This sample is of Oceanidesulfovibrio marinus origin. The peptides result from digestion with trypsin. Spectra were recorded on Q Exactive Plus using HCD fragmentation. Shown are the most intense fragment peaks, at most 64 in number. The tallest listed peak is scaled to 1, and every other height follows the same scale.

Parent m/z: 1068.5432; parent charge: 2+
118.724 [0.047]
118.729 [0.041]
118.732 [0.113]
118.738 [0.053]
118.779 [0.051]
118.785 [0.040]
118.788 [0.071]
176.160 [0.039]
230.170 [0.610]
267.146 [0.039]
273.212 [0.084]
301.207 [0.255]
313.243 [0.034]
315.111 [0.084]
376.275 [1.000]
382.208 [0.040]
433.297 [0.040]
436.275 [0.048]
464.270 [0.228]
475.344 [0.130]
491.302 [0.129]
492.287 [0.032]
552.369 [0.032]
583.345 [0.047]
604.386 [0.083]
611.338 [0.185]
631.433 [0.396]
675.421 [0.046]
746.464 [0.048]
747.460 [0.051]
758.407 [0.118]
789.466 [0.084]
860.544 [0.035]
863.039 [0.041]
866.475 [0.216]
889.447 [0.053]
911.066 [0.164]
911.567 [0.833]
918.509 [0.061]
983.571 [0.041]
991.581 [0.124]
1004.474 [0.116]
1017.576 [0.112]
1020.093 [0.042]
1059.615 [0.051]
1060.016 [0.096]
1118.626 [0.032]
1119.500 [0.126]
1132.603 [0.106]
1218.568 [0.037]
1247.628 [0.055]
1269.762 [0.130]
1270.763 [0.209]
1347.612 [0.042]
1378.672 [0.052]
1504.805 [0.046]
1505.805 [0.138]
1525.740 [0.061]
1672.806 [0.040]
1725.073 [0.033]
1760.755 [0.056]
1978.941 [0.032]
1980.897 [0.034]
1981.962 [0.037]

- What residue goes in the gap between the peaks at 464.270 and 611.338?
  The residue mass of phenylalanine (F) is 147.068, which matches the gap of 147.068.

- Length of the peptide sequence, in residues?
  The peptide is 14 residues long.

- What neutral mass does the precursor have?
  Using (m/z − 1.00728) × 2, the mass is 2135.072 Da.

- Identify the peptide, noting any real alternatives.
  {"(tmt)-AYFFMDDVENALDK(tmt)": "almost certain"}

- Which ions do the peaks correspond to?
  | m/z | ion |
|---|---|
| 230.170 | tag ion |
| 273.212 | a1 |
| 301.207 | b1 |
| 376.275 | y1 |
| 436.275 | a2 |
| 464.270 | b2 |
| 491.302 | y2 |
| 583.345 | a3 |
| 604.386 | y3 |
| 611.338 | b3 |
| 675.421 | y4 |
| 758.407 | b4 |
| 789.466 | y5 |
| 889.447 | b5 |
| 918.509 | y6 |
| 1004.474 | b6 |
| 1017.576 | y7 |
| 1060.016 | parent-NH3++ |
| 1119.500 | b7 |
| 1132.603 | y8 |
| 1218.568 | b8 |
| 1247.628 | y9 |
| 1347.612 | b9 |
| 1378.672 | y10 |
| 1525.740 | y11 |
| 1672.806 | y12 |

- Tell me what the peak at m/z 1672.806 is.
  That peak, m/z 1672.806, is y12: the last 12 residues (FFMDDVENALDK), charge 1+.